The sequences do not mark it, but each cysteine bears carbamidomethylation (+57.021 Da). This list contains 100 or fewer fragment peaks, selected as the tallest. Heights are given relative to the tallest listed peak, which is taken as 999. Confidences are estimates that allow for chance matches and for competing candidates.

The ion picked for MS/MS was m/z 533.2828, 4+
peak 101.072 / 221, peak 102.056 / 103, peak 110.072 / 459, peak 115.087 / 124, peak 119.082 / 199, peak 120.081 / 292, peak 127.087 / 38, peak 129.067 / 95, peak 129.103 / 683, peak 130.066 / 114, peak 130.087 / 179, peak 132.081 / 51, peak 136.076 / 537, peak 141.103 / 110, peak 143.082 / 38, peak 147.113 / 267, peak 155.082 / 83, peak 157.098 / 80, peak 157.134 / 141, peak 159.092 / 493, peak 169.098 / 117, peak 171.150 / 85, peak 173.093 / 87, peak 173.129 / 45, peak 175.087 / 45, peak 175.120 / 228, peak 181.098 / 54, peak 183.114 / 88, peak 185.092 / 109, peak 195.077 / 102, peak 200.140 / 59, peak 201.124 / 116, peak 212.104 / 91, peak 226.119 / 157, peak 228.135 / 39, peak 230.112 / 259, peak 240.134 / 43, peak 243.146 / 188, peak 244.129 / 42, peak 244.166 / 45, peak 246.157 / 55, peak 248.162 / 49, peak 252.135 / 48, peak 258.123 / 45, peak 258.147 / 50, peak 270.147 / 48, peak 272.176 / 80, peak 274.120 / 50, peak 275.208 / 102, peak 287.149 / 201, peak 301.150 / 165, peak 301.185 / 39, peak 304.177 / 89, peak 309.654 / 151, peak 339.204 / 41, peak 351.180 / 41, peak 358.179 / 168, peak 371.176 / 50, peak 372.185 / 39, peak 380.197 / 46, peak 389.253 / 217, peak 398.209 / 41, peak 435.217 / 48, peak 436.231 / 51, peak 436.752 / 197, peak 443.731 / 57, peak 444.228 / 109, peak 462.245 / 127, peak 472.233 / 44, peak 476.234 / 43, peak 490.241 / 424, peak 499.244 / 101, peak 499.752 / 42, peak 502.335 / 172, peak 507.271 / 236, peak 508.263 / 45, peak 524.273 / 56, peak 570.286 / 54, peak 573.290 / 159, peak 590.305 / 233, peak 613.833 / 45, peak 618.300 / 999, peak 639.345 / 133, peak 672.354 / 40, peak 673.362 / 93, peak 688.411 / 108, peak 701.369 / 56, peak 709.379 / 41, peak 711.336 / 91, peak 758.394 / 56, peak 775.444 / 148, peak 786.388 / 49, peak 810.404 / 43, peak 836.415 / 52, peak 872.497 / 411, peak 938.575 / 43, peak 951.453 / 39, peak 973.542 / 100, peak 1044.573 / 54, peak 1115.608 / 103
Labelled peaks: {"147.113": "y1 +K", "275.208": "y2 +K", "389.253": "y3 +N", "502.335": "y4 +I", "688.411": "y5 +W", "775.444": "y6 +S", "872.497": "y7 +P", "436.752": "y7 2+", "973.542": "y8 +T", "1044.573": "y9 +A", "1115.608": "y10 +A", "304.177": "b2 +FR", "490.241": "b4 +GE", "618.300": "b5 +Q", "309.654": "b5 2+", "358.179": "b6 2+ +P", "786.388": "b7 +A", "444.228": "b8 2+ +T", "129.103": "y1-H2O", "130.087": "y1-NH3", "613.833": "y11-NH3 2+", "287.149": "b2-NH3", "472.233": "b4-H2O", "435.217": "b8-H2O 2+", "499.244": "b9-H2O 2+", "570.286": "b11-H2O 2+", "462.245": "a4", "590.305": "a5", "758.394": "a7", "115.087": "int. AA-CO", "141.103": "int. PA-CO", "143.082": "int. AA", "155.082": "int. AT-H2O", "157.098": "int. PS-CO", "169.098": "int. PA", "173.093": "int. AT", "185.092": "int. PS", "200.140": "int. IN-CO", "212.104": "int. TQ-H2O", "226.119": "int. QP", "228.135": "int. IN", "230.112": "int. TQ", "243.146": "int. NK", "244.129": "int. AAT", "252.135": "int. PAT-H2O", "270.147": "int. PAT", "274.120": "int. SW", "301.150": "int. ATQ", "372.185": "int. ATQA", "101.072": "imm. Q", "102.056": "imm. E", "120.081": "imm. F", "159.092": "imm. W"}
Match: FRGEQPATQAATPSWINKK - very strong
Modified residues: none; Molecular formula: C95H148N28O28; Theoretical neutral mass: 2129.1018 Da; Matched intensity: 67%; Cleavages seen: 16 of 18; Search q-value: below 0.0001; Protein: 3-hydroxy-3-methylglutaryl coenzyme A reductase (NCU00712, Q7SET4); Position in protein: 11-29; Protein's organism: Neurospora crassa; Order not fixed by the main ion series: F1-R2, G3-E4

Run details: Sample origin: Neurospora crassa. Experimental condition: strain: FGSC 2489; genotype: wild type; medium: Vogel's salts, pre-grown on 2% sucrose; treatment: D-xylose; dose: 2 mM; time: 2 minute. Proteolysis was carried out with trypsin. Spectra from Q Exactive.